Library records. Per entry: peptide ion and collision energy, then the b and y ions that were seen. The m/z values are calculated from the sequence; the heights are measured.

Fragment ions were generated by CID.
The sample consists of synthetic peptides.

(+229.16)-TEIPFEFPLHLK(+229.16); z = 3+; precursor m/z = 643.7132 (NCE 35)
<peaks>
245.184,3 y(2)++
313.713,36 y(3)++
331.218,1 b(1)
370.255,4 y(4)++
376.276,43 y(1)
418.781,35 y(5)++
460.260,7 b(2)
489.360,57 y(2)
492.316,100 y(6)++
556.837,2 y(7)++
573.345,30 b(3)
626.419,38 y(3)
630.371,1 y(8)++
670.397,1 b(4)
678.898,7 y(9)++
720.890,31 b(10)++
735.440,4 y(10)++
739.503,12 y(4)
777.432,16 b(11)++
799.961,1 y(11)++
817.466,7 b(5)
836.556,29 y(5)
946.508,79 b(6)
983.624,3 y(6)
1093.577,43 b(7)
1303.714,17 b(9)
</peaks>

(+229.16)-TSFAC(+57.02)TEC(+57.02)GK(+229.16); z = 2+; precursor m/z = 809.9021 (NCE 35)
<peaks>
331.218,23 b(1)
376.276,25 y(1)
418.250,37 b(2)
433.297,35 y(2)
565.318,60 b(3)
593.328,99 y(3)
601.281,3 y(8)++
636.355,63 b(4)
644.797,2 y(9)++
722.370,45 y(4)
796.386,28 b(5)
823.418,54 y(5)
897.434,28 b(6)
983.449,97 y(6)
1026.476,65 b(7)
1054.486,100 y(7)
1186.507,29 b(8)
1201.554,48 y(8)
1243.528,16 b(9)
1288.586,84 y(9)
</peaks>

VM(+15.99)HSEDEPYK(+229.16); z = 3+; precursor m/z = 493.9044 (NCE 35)
<peaks>
270.173,2 y(2)++
318.700,100 y(3)++
358.139,8 b(6)++
376.276,23 y(1)
383.221,2 y(4)++
422.661,16 b(7)++
440.734,1 y(5)++
471.202,26 b(4)
539.339,26 y(2)
552.719,11 b(9)++
600.245,3 b(5)
617.301,2 y(8)++
636.392,19 y(3)
715.272,6 b(6)
844.314,33 b(7)
</peaks>

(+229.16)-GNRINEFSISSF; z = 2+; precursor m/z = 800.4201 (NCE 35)
<peaks>
457.256,5 b(6)++
530.790,4 b(7)++
540.266,3 y(5)
557.336,2 b(3)
574.307,12 b(8)++
630.849,18 b(9)++
670.420,1 b(4)
674.365,20 b(10)++
687.335,3 y(6)
717.881,100 b(11)++
784.463,4 b(5)
913.505,4 b(6)
1043.504,2 y(9)
1060.574,3 b(7)
1147.606,4 b(8)
1260.690,4 b(9)
1347.722,2 b(10)
</peaks>

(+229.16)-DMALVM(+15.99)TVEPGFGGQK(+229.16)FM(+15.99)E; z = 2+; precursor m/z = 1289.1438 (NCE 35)
<peaks>
476.238,6 b(2)
547.275,19 b(3)
660.359,39 b(4)
759.427,48 b(5)
799.422,3 y(4)
906.463,13 b(6)
984.502,3 y(6)
1007.510,16 b(7)
1041.524,13 y(7)
1068.565,6 b(16)++
1106.579,26 b(8)
1142.099,16 b(17)++
1188.592,3 y(8)
1215.617,19 b(18)++
1235.621,94 b(9)
1245.614,10 y(9)
1342.666,100 y(10)
1389.696,10 b(11)
1471.709,26 y(11)
1536.764,6 b(12)
1570.777,10 y(12)
1671.825,13 y(13)
1818.860,10 y(14)
1917.929,3 y(15)
</peaks>

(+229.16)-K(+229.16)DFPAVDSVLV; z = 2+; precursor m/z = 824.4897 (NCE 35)
<peaks>
509.310,5 b(5)++
558.845,12 b(6)++
587.428,1 b(1)
616.358,62 b(7)++
659.874,52 b(8)++
702.455,21 b(2)
709.408,94 b(9)++
765.950,100 b(10)++
799.456,2 y(8)
849.523,5 b(3)
946.576,7 b(4)
1017.613,2 b(5)
1116.682,4 b(6)
1231.709,2 b(7)
1417.809,2 b(9)
</peaks>

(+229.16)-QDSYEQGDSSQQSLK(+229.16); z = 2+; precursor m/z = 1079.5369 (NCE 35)
<peaks>
358.229,5 b(1)
376.276,16 y(1)
473.256,40 b(2)
489.360,11 y(2)
560.288,7 b(3)
561.304,1 y(8)++
576.392,11 y(3)
704.450,11 y(4)
723.351,11 b(4)
832.509,6 y(5)
852.394,32 b(5)
919.541,13 y(6)
980.452,27 b(6)
1006.573,100 y(7)
1037.474,9 b(7)
1121.600,6 y(8)
1152.501,94 b(8)
1178.621,27 y(9)
1239.533,7 b(9)
1306.680,19 y(10)
1326.565,3 b(10)
1435.723,8 y(11)
1454.623,9 b(11)
1582.682,9 b(12)
1598.786,5 y(12)
1669.714,5 b(13)
1685.818,30 y(13)
1782.798,7 b(14)
1800.845,8 y(14)
</peaks>

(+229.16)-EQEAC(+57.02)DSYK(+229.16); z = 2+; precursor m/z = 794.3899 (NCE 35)
<peaks>
359.213,32 b(1)
376.276,25 y(1)
487.271,13 b(2)
539.339,10 y(2)
551.258,1 y(7)++
615.287,3 y(8)++
616.314,21 b(3)
626.371,100 y(3)
687.351,14 b(4)
741.398,16 y(4)
847.382,11 b(5)
901.429,9 y(5)
962.409,98 b(6)
972.466,32 y(6)
1049.441,4 b(7)
1101.508,20 y(7)
1212.504,12 b(8)
1229.567,20 y(8)
</peaks>

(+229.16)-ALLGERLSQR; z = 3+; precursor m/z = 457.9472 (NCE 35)
<peaks>
175.119,31 y(1)
252.150,5 y(4)++
301.207,16 b(1)
303.178,11 y(2)
330.201,98 y(5)++
390.210,60 y(3)
394.722,4 y(6)++
414.291,88 b(2)
423.233,6 y(7)++
435.274,81 b(6)++
479.775,8 y(8)++
491.816,25 b(7)++
503.294,66 y(4)
527.375,54 b(3)
535.332,49 b(8)++
536.317,24 y(9)++
584.397,50 b(4)
599.361,100 b(9)++
659.395,1 y(5)
713.440,41 b(5)
1069.657,2 b(8)
</peaks>